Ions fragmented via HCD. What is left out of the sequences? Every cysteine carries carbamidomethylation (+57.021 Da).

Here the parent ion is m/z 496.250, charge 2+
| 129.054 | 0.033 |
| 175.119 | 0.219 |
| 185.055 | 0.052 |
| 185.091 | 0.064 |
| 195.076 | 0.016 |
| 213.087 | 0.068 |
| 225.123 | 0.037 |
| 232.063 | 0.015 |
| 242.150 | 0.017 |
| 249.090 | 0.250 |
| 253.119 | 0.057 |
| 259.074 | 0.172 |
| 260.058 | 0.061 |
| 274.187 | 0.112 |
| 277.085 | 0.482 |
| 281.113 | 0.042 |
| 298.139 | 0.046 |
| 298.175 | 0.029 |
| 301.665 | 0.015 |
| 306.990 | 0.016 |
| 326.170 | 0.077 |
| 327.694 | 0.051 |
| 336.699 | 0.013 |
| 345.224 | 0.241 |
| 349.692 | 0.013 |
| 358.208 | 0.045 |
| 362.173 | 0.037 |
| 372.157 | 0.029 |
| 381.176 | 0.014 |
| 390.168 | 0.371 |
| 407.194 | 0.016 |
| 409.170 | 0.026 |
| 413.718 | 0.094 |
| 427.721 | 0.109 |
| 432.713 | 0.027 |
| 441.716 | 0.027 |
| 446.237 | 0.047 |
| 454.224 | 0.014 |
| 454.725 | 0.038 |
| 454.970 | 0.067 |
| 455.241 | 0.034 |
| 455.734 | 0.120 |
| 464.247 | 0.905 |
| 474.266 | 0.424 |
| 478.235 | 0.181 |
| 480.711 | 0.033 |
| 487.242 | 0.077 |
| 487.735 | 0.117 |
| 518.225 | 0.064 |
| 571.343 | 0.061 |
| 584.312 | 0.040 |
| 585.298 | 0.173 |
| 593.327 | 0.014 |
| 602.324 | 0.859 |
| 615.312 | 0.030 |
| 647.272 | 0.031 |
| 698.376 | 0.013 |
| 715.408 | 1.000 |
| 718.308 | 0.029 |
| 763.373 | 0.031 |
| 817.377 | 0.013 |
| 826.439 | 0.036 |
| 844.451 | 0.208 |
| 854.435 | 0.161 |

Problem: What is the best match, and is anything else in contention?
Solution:
  M(+15.99)ELQEAVR (very likely)

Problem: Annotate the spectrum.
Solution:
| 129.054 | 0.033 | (?)
| 175.119 | 0.219 | (y1)
| 185.055 | 0.052 | (?)
| 185.091 | 0.064 | (?)
| 195.076 | 0.016 | (?)
| 213.087 | 0.068 | (b2-CH4SO)
| 225.123 | 0.037 | (?)
| 232.063 | 0.015 | (?)
| 242.150 | 0.017 | (int LQ)
| 249.090 | 0.250 | (a2)
| 253.119 | 0.057 | (?)
| 259.074 | 0.172 | (b2-H2O)
| 260.058 | 0.061 | (?)
| 274.187 | 0.112 | (y2)
| 277.085 | 0.482 | (b2)
| 281.113 | 0.042 | (?)
| 298.139 | 0.046 | (?)
| 298.175 | 0.029 | (?)
| 301.665 | 0.015 | (y5 2+)
| 306.990 | 0.016 | (?)
| 326.170 | 0.077 | (b3-CH4SO)
| 327.694 | 0.051 | (?)
| 336.699 | 0.013 | (?)
| 345.224 | 0.241 | (y3)
| 349.692 | 0.013 | (y6-NH3 2+)
| 358.208 | 0.045 | (y6 2+)
| 362.173 | 0.037 | (a3)
| 372.157 | 0.029 | (b3-H2O)
| 381.176 | 0.014 | (?)
| 390.168 | 0.371 | (b3)
| 407.194 | 0.016 | (?)
| 409.170 | 0.026 | (?)
| 413.718 | 0.094 | (?)
| 427.721 | 0.109 | (?)
| 432.713 | 0.027 | (?)
| 441.716 | 0.027 | (?)
| 446.237 | 0.047 | (?)
| 454.224 | 0.014 | (?)
| 454.725 | 0.038 | (?)
| 454.970 | 0.067 | (?)
| 455.241 | 0.034 | (?)
| 455.734 | 0.120 | (?)
| 464.247 | 0.905 | (prec-CH4SO 2+)
| 474.266 | 0.424 | (y4)
| 478.235 | 0.181 | (?)
| 480.711 | 0.033 | (?)
| 487.242 | 0.077 | (prec-H2O 2+)
| 487.735 | 0.117 | (prec-NH3 2+)
| 518.225 | 0.064 | (b4)
| 571.343 | 0.061 | (?)
| 584.312 | 0.040 | (y5-H2O)
| 585.298 | 0.173 | (y5-NH3)
| 593.327 | 0.014 | (?)
| 602.324 | 0.859 | (y5)
| 615.312 | 0.030 | (?)
| 647.272 | 0.031 | (b5)
| 698.376 | 0.013 | (y6-NH3)
| 715.408 | 1.000 | (y6)
| 718.308 | 0.029 | (b6)
| 763.373 | 0.031 | (?)
| 817.377 | 0.013 | (b7)
| 826.439 | 0.036 | (y7-H2O)
| 844.451 | 0.208 | (y7)
| 854.435 | 0.161 | (?)

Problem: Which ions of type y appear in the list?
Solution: y1, y2, y3, y4, y5, y6 and y7.

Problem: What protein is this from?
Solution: C-Jun-amino-terminal kinase-interacting protein 3 (MAPK8IP3, Q9UPT6), residues 543 to 550 (shared; other genes: 1).